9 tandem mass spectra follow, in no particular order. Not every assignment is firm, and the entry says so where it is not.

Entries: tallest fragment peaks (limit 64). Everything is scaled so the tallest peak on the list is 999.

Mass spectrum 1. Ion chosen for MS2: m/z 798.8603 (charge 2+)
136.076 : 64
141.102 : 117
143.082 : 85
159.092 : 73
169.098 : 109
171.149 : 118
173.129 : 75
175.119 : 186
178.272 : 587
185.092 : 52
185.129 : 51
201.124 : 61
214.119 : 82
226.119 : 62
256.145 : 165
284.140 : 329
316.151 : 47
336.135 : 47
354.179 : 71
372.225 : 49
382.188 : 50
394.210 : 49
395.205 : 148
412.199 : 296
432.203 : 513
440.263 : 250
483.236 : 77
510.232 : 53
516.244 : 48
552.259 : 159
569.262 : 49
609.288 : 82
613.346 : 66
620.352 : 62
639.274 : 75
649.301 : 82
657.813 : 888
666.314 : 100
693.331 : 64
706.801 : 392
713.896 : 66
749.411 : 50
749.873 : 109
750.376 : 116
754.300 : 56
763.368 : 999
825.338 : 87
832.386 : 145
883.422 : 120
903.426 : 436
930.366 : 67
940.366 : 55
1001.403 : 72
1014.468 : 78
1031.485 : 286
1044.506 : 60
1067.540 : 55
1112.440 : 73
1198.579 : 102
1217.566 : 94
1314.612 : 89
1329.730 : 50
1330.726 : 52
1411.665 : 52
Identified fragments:
y1 +R: 175.119
y3 +PC(cam): 432.203
y4 +H: 569.262
y5 +P: 666.314
y6 +P: 763.368
y6 2+: 382.188
y7 +S(ph): 930.366
y8 +A: 1001.403
y11 2+ +PWQ: 706.801
b2 +LA: 185.129
y7-H3PO4: 832.386
y8-H3PO4: 903.426
y9-H3PO4: 1031.485
y9-NH3: 1112.440
y9-H3PO4 2+: 516.244
y10-H3PO4: 1217.566
y10-H3PO4 2+: 609.288
y11-H3PO4: 1314.612
y11-H3PO4 2+: 657.813
y12-H3PO4 2+: 693.331
b10-H3PO4: 1067.540
prec-H3PO4 2+: 749.873
internal-AP-CO: 141.102
internal-AP: 169.098
internal-PW-CO: 256.145
internal-PW: 284.140
internal-PWQ: 412.199
internal-APWQ: 483.236
W immonium: 159.092
prec-H3PO4 2+ isotope: 750.376
Ranking: {"LAPWQAS(ph)PPHPC(cam)R": 0.99}
Calculated monoisotopic mass: 1595.7068 Da | Bonds covered: 8 of 12 | Observed mass: 1595.706 Da

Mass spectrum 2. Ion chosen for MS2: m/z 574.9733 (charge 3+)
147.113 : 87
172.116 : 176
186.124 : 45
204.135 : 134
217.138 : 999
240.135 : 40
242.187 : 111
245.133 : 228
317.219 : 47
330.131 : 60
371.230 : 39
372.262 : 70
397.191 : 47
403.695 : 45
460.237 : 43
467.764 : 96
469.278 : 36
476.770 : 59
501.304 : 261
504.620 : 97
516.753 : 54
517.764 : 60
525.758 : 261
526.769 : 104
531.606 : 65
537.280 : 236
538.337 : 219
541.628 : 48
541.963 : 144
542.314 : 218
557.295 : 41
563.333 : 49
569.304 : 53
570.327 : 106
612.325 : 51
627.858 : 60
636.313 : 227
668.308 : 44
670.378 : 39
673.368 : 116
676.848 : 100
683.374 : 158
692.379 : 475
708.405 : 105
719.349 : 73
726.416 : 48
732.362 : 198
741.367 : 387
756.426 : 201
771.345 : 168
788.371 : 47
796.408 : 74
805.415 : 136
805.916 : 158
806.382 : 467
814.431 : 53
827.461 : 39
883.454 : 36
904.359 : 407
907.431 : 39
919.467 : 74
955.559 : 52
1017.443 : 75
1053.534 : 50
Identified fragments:
y1 +K: 147.113
y2 +G: 204.135
y3 +L: 317.219
y5 +PS: 501.304
y6 +S(ph): 668.308
y9 +KEK: 1053.534
y11 2+ +AV: 612.325
y12 2+ +E: 676.848
y13 2+ +E: 741.367
y14 2+ +K: 805.415
y14 3+: 537.280
b2 +IK: 242.187
b3 +E: 371.230
b6 +EAV: 670.378
y2-H2O: 186.124
y6-H3PO4: 570.327
y8-H3PO4: 827.461
y8-H2O: 907.431
y9-H3PO4: 955.559
y11-H3PO4 2+: 563.333
y12-H3PO4 2+: 627.858
y13-H3PO4 2+: 692.379
y13-H2O 2+: 732.362
y14-H3PO4 2+: 756.426
prec-H3PO4 3+: 542.314
prec-NH3 3+: 569.304
internal-EEA: 330.131
y14 2+ isotope: 805.916
Ranking: {"IKEEAVKEKS(ph)PSLGK": 0.98}
Calculated monoisotopic mass: 1721.8965 Da | Bonds covered: 10 of 14 | Observed mass: 1721.898 Da

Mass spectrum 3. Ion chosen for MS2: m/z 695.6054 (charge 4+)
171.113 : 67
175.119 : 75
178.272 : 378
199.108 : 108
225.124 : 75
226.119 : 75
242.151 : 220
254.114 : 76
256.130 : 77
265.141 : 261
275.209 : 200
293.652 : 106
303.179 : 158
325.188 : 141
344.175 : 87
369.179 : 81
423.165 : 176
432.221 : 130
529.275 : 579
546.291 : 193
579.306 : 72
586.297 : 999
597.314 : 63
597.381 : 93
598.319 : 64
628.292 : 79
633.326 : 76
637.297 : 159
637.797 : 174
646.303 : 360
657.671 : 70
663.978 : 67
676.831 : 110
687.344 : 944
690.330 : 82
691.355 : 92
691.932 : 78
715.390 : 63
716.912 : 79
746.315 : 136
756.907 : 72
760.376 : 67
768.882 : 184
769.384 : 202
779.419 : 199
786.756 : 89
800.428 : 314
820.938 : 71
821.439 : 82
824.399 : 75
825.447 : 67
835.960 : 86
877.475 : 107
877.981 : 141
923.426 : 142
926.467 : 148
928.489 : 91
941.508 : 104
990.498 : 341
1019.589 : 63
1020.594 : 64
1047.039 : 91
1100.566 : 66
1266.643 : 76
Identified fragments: none
Ranking: not identified
Observed mass: 2778.392 Da

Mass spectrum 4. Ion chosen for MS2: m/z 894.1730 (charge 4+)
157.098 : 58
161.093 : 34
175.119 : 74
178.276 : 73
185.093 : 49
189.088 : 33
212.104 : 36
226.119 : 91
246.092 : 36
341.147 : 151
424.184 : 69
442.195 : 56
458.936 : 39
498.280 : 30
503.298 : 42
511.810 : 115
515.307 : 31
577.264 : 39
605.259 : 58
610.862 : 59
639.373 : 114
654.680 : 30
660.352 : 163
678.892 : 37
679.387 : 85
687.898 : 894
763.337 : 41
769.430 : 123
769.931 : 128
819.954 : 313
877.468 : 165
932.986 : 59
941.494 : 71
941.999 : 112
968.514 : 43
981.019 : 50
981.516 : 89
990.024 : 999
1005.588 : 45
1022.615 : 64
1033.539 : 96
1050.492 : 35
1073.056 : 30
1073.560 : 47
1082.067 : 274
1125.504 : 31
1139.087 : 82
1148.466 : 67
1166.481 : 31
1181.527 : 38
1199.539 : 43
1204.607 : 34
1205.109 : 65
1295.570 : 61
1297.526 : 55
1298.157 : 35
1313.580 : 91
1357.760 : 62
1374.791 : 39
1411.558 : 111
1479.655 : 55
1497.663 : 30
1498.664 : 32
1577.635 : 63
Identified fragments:
y1 +R: 175.119
y4 +PSR: 515.307
y9: 1022.615
y9 2+: 511.810
y11 2+ +PT: 610.862
y12 2+ +G: 639.373
y13 +P: 1374.791
y13 2+: 687.898
y13 3+: 458.936
y14 2+ +Y: 769.430
y15 2+ +T: 819.954
y16 2+ +D: 877.468
y17 2+ +Q: 941.494
y18 2+ +P: 990.024
y18 3+: 660.352
y19 2+ +S: 1033.539
y20 2+ +P: 1082.067
y21 2+ +N: 1139.087
y22 2+ +M: 1204.607
b2 +TS: 189.088
b11: 1166.481
b12 +M: 1297.526
b13 +N: 1411.558
y4-NH3: 498.280
y9-NH3: 1005.588
y9-NH3 2+: 503.298
y13-NH3: 1357.760
y13-H2O 2+: 678.892
y13-NH3 2+: 679.387
y17-NH3 2+: 932.986
y18-H2O 2+: 981.019
y18-NH3 2+: 981.516
y20-H2O 2+: 1073.056
b11-H2O: 1148.466
b12-H3PO4: 1199.539
b13-H3PO4: 1313.580
b15-H3PO4: 1497.663
b15-H2O: 1577.635
a2: 161.093
internal-PS-CO: 157.098
internal-PS: 185.093
internal-NP: 212.104
internal-PQ: 226.119
internal-MN: 246.092
internal-PQD: 341.147
internal-PQDT: 442.195
internal-PQDTY: 605.259
y14 2+ isotope: 769.931
y17 2+ isotope: 941.999
y20-H2O 2+ isotope: 1073.560
y22 2+ isotope: 1205.109
b15-H3PO4 isotope: 1498.664
Ranking: {"TSS(ph)DSALHTSVMNPSPQDTYPGPTPPSILPSRR": 0.40, "TSSDS(ph)ALHTSVMNPSPQDTYPGPTPPSILPSRR": 0.30, "TSSDSALHT(ph)SVMNPSPQDTYPGPTPPSILPSRR": 0.10, "TSSDSALHTS(ph)VMNPSPQDTYPGPTPPSILPSRR": 0.10}
Observed mass: 3572.663 Da

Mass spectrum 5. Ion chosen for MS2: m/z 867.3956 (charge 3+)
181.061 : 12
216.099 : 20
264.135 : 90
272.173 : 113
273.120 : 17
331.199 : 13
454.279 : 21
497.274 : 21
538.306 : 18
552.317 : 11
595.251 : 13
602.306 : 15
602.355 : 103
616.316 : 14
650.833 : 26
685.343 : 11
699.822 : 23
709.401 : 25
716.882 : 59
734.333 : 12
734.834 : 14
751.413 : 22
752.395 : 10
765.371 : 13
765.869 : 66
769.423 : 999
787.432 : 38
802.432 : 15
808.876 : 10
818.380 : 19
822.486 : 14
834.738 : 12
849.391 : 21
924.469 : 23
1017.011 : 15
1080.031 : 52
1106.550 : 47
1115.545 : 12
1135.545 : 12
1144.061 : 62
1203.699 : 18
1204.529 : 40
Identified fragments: none
Ranking: no reliable match
Observed mass: 2599.165 Da

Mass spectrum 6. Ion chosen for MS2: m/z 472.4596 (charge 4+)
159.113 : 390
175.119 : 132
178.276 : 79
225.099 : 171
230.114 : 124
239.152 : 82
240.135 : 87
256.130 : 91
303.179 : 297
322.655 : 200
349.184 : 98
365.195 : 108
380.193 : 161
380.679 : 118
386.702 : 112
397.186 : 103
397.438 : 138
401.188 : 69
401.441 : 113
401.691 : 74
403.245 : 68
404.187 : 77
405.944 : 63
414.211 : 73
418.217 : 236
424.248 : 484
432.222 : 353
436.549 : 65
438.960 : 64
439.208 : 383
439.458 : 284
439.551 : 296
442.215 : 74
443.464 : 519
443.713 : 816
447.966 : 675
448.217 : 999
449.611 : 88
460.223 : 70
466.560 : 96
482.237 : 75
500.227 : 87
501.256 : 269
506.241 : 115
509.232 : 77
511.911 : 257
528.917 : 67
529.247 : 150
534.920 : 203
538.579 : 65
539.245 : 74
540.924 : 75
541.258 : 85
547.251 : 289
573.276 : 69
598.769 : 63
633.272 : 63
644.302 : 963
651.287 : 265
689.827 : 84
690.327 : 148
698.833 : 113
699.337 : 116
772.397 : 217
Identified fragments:
y1 +R: 175.119
y2 +Q: 303.179
y3 +E: 432.222
y4 +D: 547.251
y5 +P: 644.302
y5 2+: 322.655
y6 +K: 772.397
y6 2+: 386.702
y8 2+ +TQ: 501.256
y9 3+ +H: 380.193
y12 2+ +GSN: 698.833
y13 3+ +H: 511.911
y14 3+ +S: 540.924
y14 4+: 405.944
y3-H2O: 414.211
y7-NH3 2+: 442.215
y12-H2O 2+: 689.827
y12-NH3 2+: 690.327
b3-H3PO4: 256.130
b7-H3PO4: 651.287
b10-H3PO4 2+: 509.232
b11-H3PO4 2+: 573.276
prec-H3PO4 4+: 447.966
internal-SH: 225.099
internal-TQ: 230.114
prec-H3PO4 4+ isotope: 448.217
y14 3+ isotope: 541.258
y12 2+ isotope: 699.337
Ranking: {"S(ph)VSHGSNHTQKPDEQR": 0.45, "SVS(ph)HGSNHTQKPDEQR": 0.30, "SVSHGS(ph)NHTQKPDEQR": 0.20}
Observed mass: 1885.809 Da

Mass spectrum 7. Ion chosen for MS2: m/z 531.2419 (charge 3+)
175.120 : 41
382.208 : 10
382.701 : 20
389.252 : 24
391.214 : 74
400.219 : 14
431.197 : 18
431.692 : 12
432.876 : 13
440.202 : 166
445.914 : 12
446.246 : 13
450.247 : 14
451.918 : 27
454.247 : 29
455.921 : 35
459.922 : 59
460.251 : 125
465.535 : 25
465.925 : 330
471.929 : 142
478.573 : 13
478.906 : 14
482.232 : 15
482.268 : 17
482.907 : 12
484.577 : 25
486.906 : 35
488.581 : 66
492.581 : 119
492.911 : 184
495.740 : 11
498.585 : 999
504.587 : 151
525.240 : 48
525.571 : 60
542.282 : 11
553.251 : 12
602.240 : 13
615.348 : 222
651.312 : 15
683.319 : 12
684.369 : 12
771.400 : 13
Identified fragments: none
Ranking: no reliable match
Observed mass: 1590.704 Da

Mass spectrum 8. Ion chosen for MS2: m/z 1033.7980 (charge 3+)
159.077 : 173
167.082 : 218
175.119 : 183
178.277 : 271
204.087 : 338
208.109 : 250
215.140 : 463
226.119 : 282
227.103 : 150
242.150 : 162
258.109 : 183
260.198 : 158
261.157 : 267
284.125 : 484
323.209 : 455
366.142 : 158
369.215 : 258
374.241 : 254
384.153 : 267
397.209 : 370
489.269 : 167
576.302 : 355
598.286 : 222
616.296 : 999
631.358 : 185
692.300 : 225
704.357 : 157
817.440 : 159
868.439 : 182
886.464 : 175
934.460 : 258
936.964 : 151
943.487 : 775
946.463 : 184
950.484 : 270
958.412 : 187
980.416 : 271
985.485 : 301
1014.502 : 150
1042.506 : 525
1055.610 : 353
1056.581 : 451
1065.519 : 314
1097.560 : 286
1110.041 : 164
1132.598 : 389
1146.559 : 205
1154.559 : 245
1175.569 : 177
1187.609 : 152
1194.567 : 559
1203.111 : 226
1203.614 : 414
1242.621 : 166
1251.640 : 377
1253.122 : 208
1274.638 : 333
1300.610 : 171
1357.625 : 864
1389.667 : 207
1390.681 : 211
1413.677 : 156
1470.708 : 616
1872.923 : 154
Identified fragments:
y2 +NK: 261.157
y3 +L: 374.241
y4 +D: 489.269
y5 +S: 576.302
y6 +Q: 704.357
y7 +L: 817.440
y10 +LGS(ph): 1154.559
y21 2+: 1146.559
y25 2+: 1300.610
b2 +TG: 159.077
y8-H3PO4: 886.464
y9-H3PO4: 943.487
y10-H3PO4: 1056.581
y11-H3PO4: 1187.609
y12-H3PO4: 1274.638
y13-H3PO4: 1389.667
y21-H3PO4 2+: 1097.560
y23-H2O 2+: 1194.567
y24-H3PO4 2+: 1203.111
y25-H3PO4 2+: 1251.640
internal-PPK: 323.209
internal-PGSQLD: 598.286
y24-H3PO4 2+ isotope: 1203.614
y13-H3PO4 isotope: 1390.681
Ranking: {"TGSSS(ph)PPGGPPKPGSQLDSMLGS(ph)LQSDLNK": 0.70, "TGS(ph)SSPPGGPPKPGSQLDSMLGS(ph)LQSDLNK": 0.15, "TGSS(ph)SPPGGPPKPGSQLDSMLGS(ph)LQSDLNK": 0.10}
Observed mass: 3098.372 Da

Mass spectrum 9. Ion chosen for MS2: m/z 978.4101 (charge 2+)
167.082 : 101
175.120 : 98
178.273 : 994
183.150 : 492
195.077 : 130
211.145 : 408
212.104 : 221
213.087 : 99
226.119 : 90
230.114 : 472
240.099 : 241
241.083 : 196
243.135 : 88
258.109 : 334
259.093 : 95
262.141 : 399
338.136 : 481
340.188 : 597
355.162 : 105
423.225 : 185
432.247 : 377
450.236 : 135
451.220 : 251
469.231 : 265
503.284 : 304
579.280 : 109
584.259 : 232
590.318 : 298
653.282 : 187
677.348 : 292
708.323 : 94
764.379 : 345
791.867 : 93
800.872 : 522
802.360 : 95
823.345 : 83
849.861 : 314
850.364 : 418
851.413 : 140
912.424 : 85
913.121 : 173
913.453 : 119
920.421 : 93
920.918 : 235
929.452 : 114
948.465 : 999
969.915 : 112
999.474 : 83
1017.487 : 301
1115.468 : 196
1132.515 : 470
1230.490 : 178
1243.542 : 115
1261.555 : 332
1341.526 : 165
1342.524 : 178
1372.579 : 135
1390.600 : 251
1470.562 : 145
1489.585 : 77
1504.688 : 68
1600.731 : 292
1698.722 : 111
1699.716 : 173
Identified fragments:
y2 +DK: 262.141
y4 +GL: 432.247
y5 +A: 503.284
y6 +S: 590.318
y7 +S: 677.348
y8 +S: 764.379
y9 +S: 851.413
y10 +P: 948.465
y11 +S(ph): 1115.468
y12 +D: 1230.490
y16: 1698.722
y16 2+: 849.861
b2 +QE: 258.109
b3 +P: 355.162
y11-H3PO4: 1017.487
y12-H3PO4: 1132.515
y13-H3PO4: 1261.555
y13-H2O: 1341.526
y14-H3PO4: 1390.600
y14-H2O: 1470.562
y16-H3PO4: 1600.731
y16-H3PO4 2+: 800.872
b2-H2O: 240.099
b2-NH3: 241.083
b3-NH3: 338.136
b4-H2O: 450.236
b4-NH3: 451.220
b5-H2O: 579.280
b6-H2O: 708.323
b7-H2O: 823.345
a2: 230.114
internal-PL-CO: 183.150
internal-PL: 211.145
internal-LE: 243.135
internal-EE: 259.093
internal-EPL: 340.188
internal-EPLE: 469.231
internal-PLEED: 584.259
y16 2+ isotope: 850.364
y13-H2O isotope: 1342.524
y16 isotope: 1699.716
Ranking: {"QEPLEEDS(ph)PSSSSAGLDK": 0.99}
Calculated monoisotopic mass: 1954.8045 Da | Bonds covered: 12 of 17 | Observed mass: 1954.806 Da

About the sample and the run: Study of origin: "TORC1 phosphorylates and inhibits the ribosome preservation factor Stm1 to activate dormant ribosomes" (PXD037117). The study's record names Saccharomyces cerevisiae and Homo sapiens. Instrument | Orbitrap Fusion Lumos.